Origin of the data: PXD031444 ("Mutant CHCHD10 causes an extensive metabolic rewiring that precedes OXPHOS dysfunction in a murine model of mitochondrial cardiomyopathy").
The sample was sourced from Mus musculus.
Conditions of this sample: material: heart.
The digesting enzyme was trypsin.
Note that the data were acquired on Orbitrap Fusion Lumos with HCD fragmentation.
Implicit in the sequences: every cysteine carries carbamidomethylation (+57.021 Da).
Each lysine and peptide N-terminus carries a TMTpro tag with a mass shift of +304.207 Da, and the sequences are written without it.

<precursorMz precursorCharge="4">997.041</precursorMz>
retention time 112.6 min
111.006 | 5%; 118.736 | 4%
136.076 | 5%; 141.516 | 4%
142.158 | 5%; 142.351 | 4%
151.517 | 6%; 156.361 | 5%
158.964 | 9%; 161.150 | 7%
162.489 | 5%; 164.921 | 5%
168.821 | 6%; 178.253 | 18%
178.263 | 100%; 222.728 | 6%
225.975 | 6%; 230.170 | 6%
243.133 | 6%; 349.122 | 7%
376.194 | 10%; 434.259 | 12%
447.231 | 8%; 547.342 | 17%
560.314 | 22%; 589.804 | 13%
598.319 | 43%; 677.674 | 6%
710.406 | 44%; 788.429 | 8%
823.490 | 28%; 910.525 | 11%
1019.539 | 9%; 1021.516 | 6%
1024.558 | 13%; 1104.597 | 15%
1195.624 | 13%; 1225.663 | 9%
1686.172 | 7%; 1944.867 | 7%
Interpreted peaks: 136.076 immonium Y | 376.194 y3 | 434.259 b1 | 447.231 y4 | 547.342 b2 | 560.314 y5 | 710.406 b3 | 788.429 y7 | 823.490 b4 | 910.525 b5 | 1024.558 b6 | 1195.624 b8
Rank 1: ELYLSNNGIEVIEGLENNNKLTMLDIASNR
Confidence in the match: 0.90
Runners-up: none
Modified residues: only the fixed ones
Molecular formula: C160[13C]14H288N42[15N]4O57S
Explained intensity: 37%
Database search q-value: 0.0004
Species: Mus musculus
Stretches of unproven order: N7-G8, I9-M23, L24-D25, S28-R30